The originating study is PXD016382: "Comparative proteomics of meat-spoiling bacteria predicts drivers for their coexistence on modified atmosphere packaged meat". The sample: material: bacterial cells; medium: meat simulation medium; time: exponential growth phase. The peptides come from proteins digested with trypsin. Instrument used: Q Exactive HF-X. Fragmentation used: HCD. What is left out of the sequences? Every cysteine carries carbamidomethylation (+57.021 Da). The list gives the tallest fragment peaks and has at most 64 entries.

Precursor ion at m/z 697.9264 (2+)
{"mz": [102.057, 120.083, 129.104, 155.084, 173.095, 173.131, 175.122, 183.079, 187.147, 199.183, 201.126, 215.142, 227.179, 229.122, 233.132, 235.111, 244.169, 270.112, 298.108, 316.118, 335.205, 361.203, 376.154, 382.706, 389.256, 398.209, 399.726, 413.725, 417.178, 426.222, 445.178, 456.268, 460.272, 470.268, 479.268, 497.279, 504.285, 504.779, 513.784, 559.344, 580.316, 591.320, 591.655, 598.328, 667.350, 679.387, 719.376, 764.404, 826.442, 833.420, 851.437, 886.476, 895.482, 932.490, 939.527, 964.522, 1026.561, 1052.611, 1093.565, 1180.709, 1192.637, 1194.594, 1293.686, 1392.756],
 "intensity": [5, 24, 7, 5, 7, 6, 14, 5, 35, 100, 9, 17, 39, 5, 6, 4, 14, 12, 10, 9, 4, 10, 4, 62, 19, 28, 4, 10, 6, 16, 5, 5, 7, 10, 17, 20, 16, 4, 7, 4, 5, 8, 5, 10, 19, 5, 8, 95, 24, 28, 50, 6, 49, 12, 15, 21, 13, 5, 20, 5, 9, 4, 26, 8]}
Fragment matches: y2 +PK 244.169 | y12 1180.709 | b2 +TI 215.142 | b9 826.442 | b10 +I 939.527 | b11 +L 1052.611 | y1-H2O 129.104 | a2 187.147 | imm(E) 102.057
Top candidate: TISAGPGEIILVPK - fairly confident, 90%
Elemental formula: C64H111N15O19
Mass error: +14.5 ppm
Cleavages seen: 5 of 13
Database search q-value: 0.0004
Source protein: Ethanolamine utilization protein EutQ (eutQ, A0A1D2KQP0)
Protein's organism: Brochothrix thermosphacta
Precursor neutral mass: 1393.838 Da
Another precursor seems to contribute: EADFVNCVVWR (2+), giving y1 175.122 | b3 316.118 | y2 361.203 | y3 460.272 | y4 559.344 | y5 719.376 | y6 833.420 | y7 932.490 | y9 1194.594